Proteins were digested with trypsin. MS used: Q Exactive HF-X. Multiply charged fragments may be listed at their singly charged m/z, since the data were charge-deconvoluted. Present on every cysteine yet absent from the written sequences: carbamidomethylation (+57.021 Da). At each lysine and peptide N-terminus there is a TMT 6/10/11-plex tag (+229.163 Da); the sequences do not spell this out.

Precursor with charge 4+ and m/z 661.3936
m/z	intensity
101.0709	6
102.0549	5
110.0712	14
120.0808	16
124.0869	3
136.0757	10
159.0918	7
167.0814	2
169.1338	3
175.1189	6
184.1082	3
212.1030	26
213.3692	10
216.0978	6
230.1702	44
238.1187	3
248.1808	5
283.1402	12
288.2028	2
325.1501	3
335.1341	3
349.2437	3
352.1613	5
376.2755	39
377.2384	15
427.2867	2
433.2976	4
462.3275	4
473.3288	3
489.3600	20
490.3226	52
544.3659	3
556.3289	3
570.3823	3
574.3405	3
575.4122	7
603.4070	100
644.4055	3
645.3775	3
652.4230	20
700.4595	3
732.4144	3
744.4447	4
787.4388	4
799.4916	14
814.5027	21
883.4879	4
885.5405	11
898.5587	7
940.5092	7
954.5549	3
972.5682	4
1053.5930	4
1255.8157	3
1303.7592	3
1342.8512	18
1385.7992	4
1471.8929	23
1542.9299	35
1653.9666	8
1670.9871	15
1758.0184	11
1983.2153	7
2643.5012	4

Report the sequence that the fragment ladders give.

For the precursor at m/z 661.3936 in charge state 4+, the neutral mass is 2641.545 Da.

In the y series, reading runs from the C-terminus and begins at water plus a proton (19.018):
y1 376.2755: +357.2577 = K(+229.16)
y2 489.3600: +113.0845 = L/I
y3 652.4230: +163.0630 = Y
y4 799.4916: +147.0686 = F
y5 898.5587: +99.0671 = V
y6 1255.8157: +357.2570 = K(+229.16)
y7 1342.8512: +87.0355 = S
y8 1471.8929: +129.0417 = E
y9 1542.9299: +71.0370 = A
y10 1670.9871: +128.0572 = Q
y11 1758.0184: +87.0313 = S
From the last y ion to the whole peptide (MH+): 884.53 = a gap, left open

b series from the N-terminal end, starting value H+ (1.007):
b1 377.2384: +376.2311 = F with the terminal +229.16
b2 490.3226: +113.0842 = L/I
b3 603.4070: +113.0844 = L/I
b4 700.4595: +97.0525 = P
b5 814.5027: +114.0432 = N
b6 885.5405: +71.0378 = A
b7 972.5682: +87.0277 = S

The assignment is FLIPNASQAESKVFYLK, and calculation gives its mass as 2641.545 Da. Caveat: nothing in these steps tells L from I.

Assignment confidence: confident, 99%
Labelled peaks: 376.2755 is y_1, 489.3600 is y_2, 652.4230 is y_3, 799.4916 is y_4, 898.5587 is y_5, 1255.8157 is y_6, 1342.8512 is y_7, 1471.8929 is y_8, 1542.9299 is y_9, 1670.9871 is y_10, 1758.0184 is y_11, 377.2384 is b_1, 490.3226 is b_2, 603.4070 is b_3, 700.4595 is b_4, 814.5027 is b_5, 885.5405 is b_6, 972.5682 is b_7, 1653.9666 is y_10-NH3, 954.5549 is b_7-H2O, 349.2437 is a_1, 462.3275 is a_2, 575.4122 is a_3, 184.1082 is int PN-CO, 212.1030 is int PN, 216.0978 is int SQ, 283.1402 is int PNA, 544.3659 is int SKV, 556.3289 is int ESK-H2O, 574.3405 is int ESK, 645.3775 is int AESK, 101.0709 is immonium Q, 102.0549 is immonium E, 120.0808 is immonium F, 136.0757 is immonium Y, 230.1702 is tag ion